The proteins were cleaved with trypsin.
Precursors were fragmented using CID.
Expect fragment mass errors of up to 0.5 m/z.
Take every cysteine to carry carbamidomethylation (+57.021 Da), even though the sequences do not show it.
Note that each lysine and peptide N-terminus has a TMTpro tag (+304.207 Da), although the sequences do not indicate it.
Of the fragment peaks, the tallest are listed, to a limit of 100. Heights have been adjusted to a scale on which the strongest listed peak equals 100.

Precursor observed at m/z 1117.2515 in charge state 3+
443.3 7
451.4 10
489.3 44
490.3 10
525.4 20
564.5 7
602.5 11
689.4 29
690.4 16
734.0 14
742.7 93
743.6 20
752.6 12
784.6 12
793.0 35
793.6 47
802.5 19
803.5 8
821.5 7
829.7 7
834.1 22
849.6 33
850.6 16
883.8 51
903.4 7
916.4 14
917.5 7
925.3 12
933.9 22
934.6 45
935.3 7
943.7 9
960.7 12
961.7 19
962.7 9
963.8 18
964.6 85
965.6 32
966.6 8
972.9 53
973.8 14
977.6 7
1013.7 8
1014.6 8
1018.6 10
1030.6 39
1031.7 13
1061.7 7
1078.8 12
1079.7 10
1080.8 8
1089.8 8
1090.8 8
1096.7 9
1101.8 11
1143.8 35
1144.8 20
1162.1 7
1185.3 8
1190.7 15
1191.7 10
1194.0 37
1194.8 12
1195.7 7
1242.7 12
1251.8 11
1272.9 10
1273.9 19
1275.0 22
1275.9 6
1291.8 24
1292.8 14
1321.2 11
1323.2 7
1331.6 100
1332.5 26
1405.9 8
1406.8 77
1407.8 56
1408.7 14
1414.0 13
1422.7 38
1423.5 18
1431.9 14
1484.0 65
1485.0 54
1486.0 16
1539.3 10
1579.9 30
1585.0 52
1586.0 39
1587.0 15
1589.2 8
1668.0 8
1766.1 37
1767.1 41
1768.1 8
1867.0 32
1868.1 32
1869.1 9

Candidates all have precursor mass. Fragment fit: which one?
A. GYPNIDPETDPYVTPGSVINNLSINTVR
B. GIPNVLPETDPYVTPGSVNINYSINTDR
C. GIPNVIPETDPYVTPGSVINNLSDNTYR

Result: A, GYPNIDPETDPYVTPGSVINNLSINTVR. The b and y ions that match come to 24 for A, 1 for B and 2 for C.

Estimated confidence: confident
Peak identities:
489.3	y4
602.5	y5
689.4	y6
802.5	y7
1030.6	y9
1143.8	y10
1484.0	y14
742.7	y14++
1585.0	y15
793.0	y15++
972.9	y18++
1194.0	y22++
525.4	b2
849.6	b5
964.6	b6
1061.7	b7
1190.7	b8
1291.8	b9
1406.8	b10
1766.1	b13
1867.0	b14
933.9	b14++
1275.0	b21++
1331.6	b22++
1013.7	y9-NH3
963.8	y18-H2O++
925.3	b14-H2O++
821.5	a5
490.3	y4 isotope
690.4	y6 isotope
803.5	y7 isotope
850.6	b5 isotope
965.6	b6 isotope
1031.7	y9 isotope
1144.8	y10 isotope
1191.7	b8 isotope
1292.8	b9 isotope
1407.8	b10 isotope
1485.0	y14 isotope
1586.0	y15 isotope
1767.1	b13 isotope
1868.1	b14 isotope